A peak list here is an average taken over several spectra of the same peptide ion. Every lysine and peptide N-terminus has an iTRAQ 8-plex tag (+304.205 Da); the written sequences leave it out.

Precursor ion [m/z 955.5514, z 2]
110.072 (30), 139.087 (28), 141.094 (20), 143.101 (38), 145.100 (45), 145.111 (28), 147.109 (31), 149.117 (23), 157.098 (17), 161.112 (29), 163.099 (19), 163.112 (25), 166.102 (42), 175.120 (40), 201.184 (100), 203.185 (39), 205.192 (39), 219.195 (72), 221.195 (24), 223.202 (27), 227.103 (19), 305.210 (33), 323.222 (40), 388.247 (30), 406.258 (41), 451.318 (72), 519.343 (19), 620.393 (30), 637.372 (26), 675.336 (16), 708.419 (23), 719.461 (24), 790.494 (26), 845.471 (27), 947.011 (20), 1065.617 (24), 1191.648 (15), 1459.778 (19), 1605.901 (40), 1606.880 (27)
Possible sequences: {"TITVAFQHAADK": "99%"}
Share of listed intensity explained: 32%; Cleavages seen: 9 of 11; Organism: Escherichia coli
Annotated peaks:
m/z 110.072: immonium H
m/z 305.210: intact tag
m/z 406.258: b(1)
m/z 451.318: y(1)
m/z 519.343: b(2)
m/z 620.393: b(3)
m/z 637.372: y(3)
m/z 708.419: y(4)
m/z 719.461: b(4)
m/z 790.494: b(5)
m/z 845.471: y(5)
m/z 1065.617: b(7)
m/z 1191.648: y(8)
m/z 1459.778: b(11)

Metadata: Organism of origin: Escherichia coli. The method of fragmentation was HCD.